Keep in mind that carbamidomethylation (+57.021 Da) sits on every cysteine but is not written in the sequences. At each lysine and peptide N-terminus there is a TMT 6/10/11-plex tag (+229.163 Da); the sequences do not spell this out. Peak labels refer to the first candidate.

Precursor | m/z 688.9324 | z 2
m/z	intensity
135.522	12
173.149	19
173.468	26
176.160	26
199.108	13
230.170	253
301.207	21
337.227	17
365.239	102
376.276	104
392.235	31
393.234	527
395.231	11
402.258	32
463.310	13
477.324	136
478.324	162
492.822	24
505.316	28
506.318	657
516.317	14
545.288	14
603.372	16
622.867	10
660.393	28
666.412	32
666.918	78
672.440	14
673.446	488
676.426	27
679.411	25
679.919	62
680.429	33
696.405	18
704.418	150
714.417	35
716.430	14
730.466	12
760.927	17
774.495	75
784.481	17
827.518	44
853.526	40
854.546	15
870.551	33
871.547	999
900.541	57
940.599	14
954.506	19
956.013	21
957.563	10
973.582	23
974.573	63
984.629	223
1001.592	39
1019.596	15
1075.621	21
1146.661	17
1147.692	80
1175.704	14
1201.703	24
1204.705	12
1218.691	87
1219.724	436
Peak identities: 376.276 y_1; 477.324 y_2; 673.446 y_4; 337.227 y_4++; 774.495 y_5; 871.547 y_6; 984.629 y_7; 492.822 y_7++; 393.234 b_1; 506.318 b_2; 603.372 b_3; 704.418 b_4; 900.541 b_6; 1001.592 b_7; 365.239 a_1; 478.324 a_2; 676.426 a_4; 199.108 internal PT; 395.231 internal PTPV; 230.170 intact tag
Likeliest peptide: YLPTPVTK
Conf.: 0.99
Calculated monoisotopic mass: 1375.8481 Da
Mass error: +1.6 ppm
Cleavages seen: 6 of 7
Precursor neutral mass: 1375.850 Da
Residues the ladder does not order: P5-V6

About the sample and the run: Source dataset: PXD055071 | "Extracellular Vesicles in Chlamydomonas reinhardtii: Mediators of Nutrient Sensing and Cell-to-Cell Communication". Biological source: Chlamydomonas reinhardtii. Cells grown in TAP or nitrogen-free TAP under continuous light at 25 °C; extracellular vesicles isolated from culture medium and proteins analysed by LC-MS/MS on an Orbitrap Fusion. Experimental condition: material: extracellular vesicles from culture medium. Digestion protease: trypsin. The spectra come from Orbitrap Fusion, and fragmentation was by HCD.